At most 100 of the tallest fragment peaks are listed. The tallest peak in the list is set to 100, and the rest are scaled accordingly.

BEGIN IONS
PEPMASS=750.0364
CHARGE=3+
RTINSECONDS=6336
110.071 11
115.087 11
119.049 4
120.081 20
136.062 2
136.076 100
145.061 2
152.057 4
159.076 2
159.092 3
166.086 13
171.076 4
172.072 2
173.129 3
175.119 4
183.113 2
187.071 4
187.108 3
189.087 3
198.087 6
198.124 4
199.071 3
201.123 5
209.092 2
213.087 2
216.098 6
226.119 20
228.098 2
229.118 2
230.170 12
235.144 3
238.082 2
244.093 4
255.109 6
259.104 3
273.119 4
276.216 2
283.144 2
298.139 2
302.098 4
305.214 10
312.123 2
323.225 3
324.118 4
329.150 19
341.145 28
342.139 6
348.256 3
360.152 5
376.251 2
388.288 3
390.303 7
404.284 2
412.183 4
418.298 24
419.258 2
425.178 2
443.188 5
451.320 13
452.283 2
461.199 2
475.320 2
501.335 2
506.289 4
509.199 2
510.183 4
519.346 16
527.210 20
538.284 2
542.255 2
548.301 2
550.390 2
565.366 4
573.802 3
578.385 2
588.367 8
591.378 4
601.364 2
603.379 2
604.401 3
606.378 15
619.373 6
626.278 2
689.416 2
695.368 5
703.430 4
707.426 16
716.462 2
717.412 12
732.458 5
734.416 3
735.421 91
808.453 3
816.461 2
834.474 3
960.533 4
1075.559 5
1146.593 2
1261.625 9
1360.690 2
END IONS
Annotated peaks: {"y1+ +F": 166.086, "y2+ +Y": 329.150, "b1+ +[TMTpro]-I": 418.298, "b2+ +T": 519.346, "b3+ +S": 606.378, "b4+ +E": 735.421, "b6+ +PQ": 960.533, "b7+ +D": 1075.559, "b8+ +A": 1146.593, "b9+ +D": 1261.625, "b10+ +V": 1360.690, "y5-NH3+": 626.278, "b2-H2O+": 501.335, "b3-H2O+": 588.367, "b4-H2O+": 717.412, "a1+": 390.303, "a3+": 578.385, "a4+": 707.426, "internal SG": 145.061, "internal DA-CO": 159.076, "internal TS-H2O": 171.076, "internal GN": 172.072, "internal VT-CO": 173.129, "internal VT-H2O": 183.113, "internal DA": 187.071, "internal TS": 189.087, "internal NT-H2O": 198.087, "internal PQ-CO": 198.124, "internal VT": 201.123, "internal NT": 216.098, "internal PQ": 226.119, "internal QD": 244.093, "internal GNT-H2O": 255.109, "internal SGN": 259.104, "internal GNT": 273.119, "internal DAD": 302.098, "internal PQD": 341.145, "internal TSGN": 360.152, "internal PQDA": 412.183, "internal PQDAD": 527.210, "imm(F)": 120.081, "imm(Y)": 136.076, "tag ion": 305.214}
Shortlist: {"[TMTpro]-ITSEPQDADVTSGNTVYF": "confident"}
Modifications: a TMTpro tag on the N-terminus | Elemental formula: C92[13C]7H151N21[15N]2O36 | Calculated monoisotopic mass: 2247.0868 Da | Mass error: +0.3 ppm | Bond coverage: 11 of 17 | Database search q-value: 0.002 | From protein: Peroxidasin homolog (PXDN, Q92626) | Protein's organism: Homo sapiens | Cleavage: one end was not made by the enzyme | Residues whose order the peaks leave open: P5-Q6, T11-V16

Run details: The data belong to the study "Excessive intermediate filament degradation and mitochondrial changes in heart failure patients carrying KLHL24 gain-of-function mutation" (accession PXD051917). Sample from Homo sapiens. Protease: trypsin. Setup: Orbitrap Exploris 480, HCD.